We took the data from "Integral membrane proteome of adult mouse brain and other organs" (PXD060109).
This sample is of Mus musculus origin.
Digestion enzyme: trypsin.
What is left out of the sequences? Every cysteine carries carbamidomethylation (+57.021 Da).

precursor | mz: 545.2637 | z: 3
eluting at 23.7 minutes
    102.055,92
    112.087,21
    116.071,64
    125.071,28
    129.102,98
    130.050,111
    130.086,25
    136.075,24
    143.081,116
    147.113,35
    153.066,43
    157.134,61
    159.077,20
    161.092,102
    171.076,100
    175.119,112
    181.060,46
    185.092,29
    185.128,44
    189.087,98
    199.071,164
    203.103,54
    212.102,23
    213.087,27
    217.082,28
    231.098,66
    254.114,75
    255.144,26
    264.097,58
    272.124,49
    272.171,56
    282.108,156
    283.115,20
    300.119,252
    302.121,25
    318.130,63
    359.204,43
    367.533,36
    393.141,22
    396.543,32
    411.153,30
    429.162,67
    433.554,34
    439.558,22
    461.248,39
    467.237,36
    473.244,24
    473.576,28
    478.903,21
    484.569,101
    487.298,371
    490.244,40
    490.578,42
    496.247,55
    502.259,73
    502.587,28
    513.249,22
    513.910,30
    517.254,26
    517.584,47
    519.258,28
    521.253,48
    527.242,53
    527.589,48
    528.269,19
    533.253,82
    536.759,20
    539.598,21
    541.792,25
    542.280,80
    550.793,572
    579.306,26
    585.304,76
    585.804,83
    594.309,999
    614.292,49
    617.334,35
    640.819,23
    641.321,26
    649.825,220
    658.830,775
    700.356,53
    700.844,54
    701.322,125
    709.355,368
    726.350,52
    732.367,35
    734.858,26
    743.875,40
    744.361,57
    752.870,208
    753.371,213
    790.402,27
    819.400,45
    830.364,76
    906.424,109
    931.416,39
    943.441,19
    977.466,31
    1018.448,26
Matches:
* [Acetyl]-SSTESPGRTSDKSPR [near certain]
Modifications: acetylation on the N-terminus | Molecular formula: C64H108N22O28 | Monoisotopic mass: 1632.7703 Da | Mass error: -0.7 ppm | From protein: Synaptophysin-like protein 2 (Sypl2, O89104) | Protein positions: 2-16 | Measured neutral mass: 1632.769 Da
Fragment ions: 102.055 -> a1; 112.087 -> R-NH3 immonium; 130.050 -> b1; 175.119 -> y1; 185.092 -> int(SP); 189.087 -> a2; 199.071 -> b2-H2O; 203.103 -> int(TE-CO); 213.087 -> int(TE-H2O); 217.082 -> b2; 231.098 -> int(TE); 255.144 -> y2-NH3; 272.171 -> y2; 300.119 -> b3-H2O; 318.130 -> b3; 359.204 -> y3; 429.162 -> b4-H2O; 439.558 -> y12+++; 487.298 -> y4; 541.792 -> y10-H2O++; 542.280 -> y10-NH3++; 550.793 -> y10++; 585.304 -> y5-NH3; 594.309 -> y11++; 614.292 -> int(PGRTSD); 649.825 -> y12-H2O++; 658.830 -> y12++; 700.844 -> y13-NH3++; 709.355 -> y13++; 744.361 -> y14-NH3++; 752.870 -> y14++; 753.371 -> y14++ iso1; 790.402 -> y7